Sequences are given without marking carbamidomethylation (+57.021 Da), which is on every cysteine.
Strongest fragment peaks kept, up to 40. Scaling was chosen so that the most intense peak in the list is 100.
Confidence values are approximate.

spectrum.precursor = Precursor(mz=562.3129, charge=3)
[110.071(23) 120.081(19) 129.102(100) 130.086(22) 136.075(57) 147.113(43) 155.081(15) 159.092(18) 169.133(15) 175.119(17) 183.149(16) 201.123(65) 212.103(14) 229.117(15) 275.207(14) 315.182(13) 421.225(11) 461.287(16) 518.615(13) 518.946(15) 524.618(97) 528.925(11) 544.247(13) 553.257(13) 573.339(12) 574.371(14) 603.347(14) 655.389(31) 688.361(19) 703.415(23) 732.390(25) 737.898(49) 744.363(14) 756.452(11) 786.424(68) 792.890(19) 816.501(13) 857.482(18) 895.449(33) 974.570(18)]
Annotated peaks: 147.113 is y1 +K, 275.207 is y2 +K, 461.287 is y3 +W, 574.371 is y4 +I, 703.415 is y5 +E, 816.501 is y6 +L, 974.570 is y8 +SA, 737.898 is y12++, 786.424 is y13++ +P, 524.618 is y13+++, 129.102 is y1-H2O, 130.086 is y1-NH3, 183.149 is a2, 159.092 is W immonium
Sequence: LPNEEKSALEIWKK (0.99)
Modifications: none
Chemical formula: C77H125N19O23
Calculated monoisotopic mass: 1683.9196 Da
Explained intensity: 49%
Bond coverage: 9 of 13
Precursor neutral mass: 1683.917 Da

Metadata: Proteins were cut into peptides with trypsin. Peptides were fragmented with HCD and the spectra were recorded on Orbitrap Exploris 480.